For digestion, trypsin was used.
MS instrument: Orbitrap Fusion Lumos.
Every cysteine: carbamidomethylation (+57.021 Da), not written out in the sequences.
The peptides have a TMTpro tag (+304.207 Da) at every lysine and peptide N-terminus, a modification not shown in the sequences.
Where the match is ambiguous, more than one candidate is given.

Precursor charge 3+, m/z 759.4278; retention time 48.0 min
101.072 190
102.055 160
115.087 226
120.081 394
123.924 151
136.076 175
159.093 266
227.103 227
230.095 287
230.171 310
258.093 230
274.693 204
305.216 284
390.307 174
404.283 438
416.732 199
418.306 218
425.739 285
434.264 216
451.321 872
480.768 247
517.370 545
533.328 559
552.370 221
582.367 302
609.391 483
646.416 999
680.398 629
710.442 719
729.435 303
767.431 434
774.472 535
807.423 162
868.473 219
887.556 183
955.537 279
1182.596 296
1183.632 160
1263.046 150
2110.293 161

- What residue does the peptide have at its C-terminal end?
  Lysine, i.e. K.

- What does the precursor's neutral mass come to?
  2275.262 Da, i.e. (m/z − 1.00728) × 3.

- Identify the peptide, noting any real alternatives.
  EVFSTQADLSAITGTK (99%)

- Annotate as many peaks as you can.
  - 101.072: immonium Q
- 102.055: immonium E
- 120.081: immonium F
- 305.216: intact tag
- 434.264: b1
- 451.321: y1
- 533.328: b2
- 552.370: y2
- 609.391: y3
- 680.398: b3
- 710.442: y4
- 767.431: b4
- 868.473: b5
- 1182.596: b8

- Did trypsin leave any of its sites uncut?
  Count: 0.

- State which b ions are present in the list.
  b1, b2, b3, b4, b5 and b8.

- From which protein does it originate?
  Serine protease inhibitor A3G (Serpina3g, Q5I2A0), residues 323 to 338; number of other genes with the same peptide: 1.